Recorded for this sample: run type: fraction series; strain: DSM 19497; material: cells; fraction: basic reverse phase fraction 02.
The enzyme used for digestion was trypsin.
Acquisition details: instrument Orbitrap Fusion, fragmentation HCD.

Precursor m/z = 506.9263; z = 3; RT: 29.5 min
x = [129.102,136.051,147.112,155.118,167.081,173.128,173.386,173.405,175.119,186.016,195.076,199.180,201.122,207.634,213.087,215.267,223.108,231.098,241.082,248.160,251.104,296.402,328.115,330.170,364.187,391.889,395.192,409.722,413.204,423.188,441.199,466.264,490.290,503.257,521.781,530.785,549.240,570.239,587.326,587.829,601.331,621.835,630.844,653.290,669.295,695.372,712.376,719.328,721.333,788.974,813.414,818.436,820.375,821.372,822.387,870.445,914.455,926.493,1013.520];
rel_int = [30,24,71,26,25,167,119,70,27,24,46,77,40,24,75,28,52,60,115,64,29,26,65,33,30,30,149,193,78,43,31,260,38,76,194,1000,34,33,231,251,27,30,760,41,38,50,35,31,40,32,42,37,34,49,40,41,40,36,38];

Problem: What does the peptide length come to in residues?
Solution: The peptide has 13 residues.

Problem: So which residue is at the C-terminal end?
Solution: Lysine, i.e. K.

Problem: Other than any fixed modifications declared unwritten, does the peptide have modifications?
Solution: No modifications to list.

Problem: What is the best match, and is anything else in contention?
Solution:
1) EESIEIGRDELTK (secure, 99%)

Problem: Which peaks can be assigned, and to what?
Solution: [(147.11, "y(1)+"), (248.16, "y(2)+"), (490.29, "y(4)+"), (818.44, "y(7)+"), (409.72, "y(7)++"), (466.26, "y(8)++"), (530.79, "y(9)++"), (587.33, "y(10)++"), (391.89, "y(10)+++"), (630.84, "y(11)++"), (914.46, "b(8)+"), (129.10, "y(1)-H2O+"), (521.78, "y(9)-H2O++"), (621.84, "y(11)-H2O++"), (241.08, "b(2)-H2O+"), (328.12, "b(3)-H2O+"), (441.20, "b(4)-H2O+"), (570.24, "b(5)-H2O+"), (231.10, "a(2)+"), (173.13, "int SI-CO"), (201.12, "int SI"), (587.83, "y(10)++ M+1")]